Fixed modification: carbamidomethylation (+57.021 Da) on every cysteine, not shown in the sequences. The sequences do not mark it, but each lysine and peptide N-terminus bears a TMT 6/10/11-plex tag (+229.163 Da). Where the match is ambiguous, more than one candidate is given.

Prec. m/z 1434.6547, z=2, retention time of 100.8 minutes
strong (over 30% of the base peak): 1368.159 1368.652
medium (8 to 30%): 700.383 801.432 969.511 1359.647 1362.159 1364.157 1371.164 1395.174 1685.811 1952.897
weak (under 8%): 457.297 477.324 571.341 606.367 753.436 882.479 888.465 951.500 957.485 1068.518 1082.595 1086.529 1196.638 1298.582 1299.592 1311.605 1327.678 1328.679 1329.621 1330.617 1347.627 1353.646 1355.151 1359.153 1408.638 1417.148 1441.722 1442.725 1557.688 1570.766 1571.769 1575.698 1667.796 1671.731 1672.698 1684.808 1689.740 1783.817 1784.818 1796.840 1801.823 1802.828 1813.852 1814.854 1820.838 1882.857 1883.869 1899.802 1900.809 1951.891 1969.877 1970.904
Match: NINETSS[+79.9663]ENENMNISEFETK [probable, 95%]
Elemental formula: C110[13C]8H189N28[15N]2O48PS; Calculated mass: 2867.2938 Da; Precursor mass error: +0.4 ppm; Share of listed intensity explained: 32%; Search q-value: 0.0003; Protein's organism: Plasmodium falciparum; Stretches of unproven order: N1-I2, T19-K20
Marked peaks:
457.30  b2
477.32  y2
571.34  b3
606.37  y3
700.38  b4
753.44  y4
801.43  b5
882.48  y5
888.47  b6
951.50  y6-H2O
957.49  b7-H3PO4
969.51  y6
1082.60  y7
1086.53  b8-H3PO4
1196.64  y8
1327.68  y9
1328.68  y9 isotope
1329.62  b10-H3PO4
1330.62  b10-H3PO4 isotope
1441.72  y10
1442.73  y10 isotope
1570.77  y11
1571.77  y11 isotope
1667.80  y12-NH3
1684.81  y12
1685.81  y12 isotope
1801.82  b14-H3PO4
1802.83  b14-H3PO4 isotope
1813.85  y13
1882.86  y14-H3PO4
1883.87  y14-H3PO4 isotope
1899.80  b14
1900.81  b14 isotope

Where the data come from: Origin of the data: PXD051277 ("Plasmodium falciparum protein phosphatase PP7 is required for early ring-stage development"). Source species: Plasmodium falciparum 3D7. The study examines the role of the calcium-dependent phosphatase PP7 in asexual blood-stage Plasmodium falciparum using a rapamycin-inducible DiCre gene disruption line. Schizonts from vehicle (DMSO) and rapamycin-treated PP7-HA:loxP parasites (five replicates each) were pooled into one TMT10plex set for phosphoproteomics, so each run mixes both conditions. Conditions of this sample: strain: 3D7 DiCre PP7-HA:loxP; material: schizonts (saponin-lysed parasite pellet); medium: RPMI 1640 with Albumax II in human erythrocytes; extract: SMOAC phosphopeptide enrichment, basic reversed-phase fractionation; tmt channels: vehicle (DMSO) vs rapamycin-induced PP7 disruption, 5 each; fraction: fraction 4. The protease used was trypsin. Mass spectrometer: Orbitrap Eclipse. Fragmentation method: CID.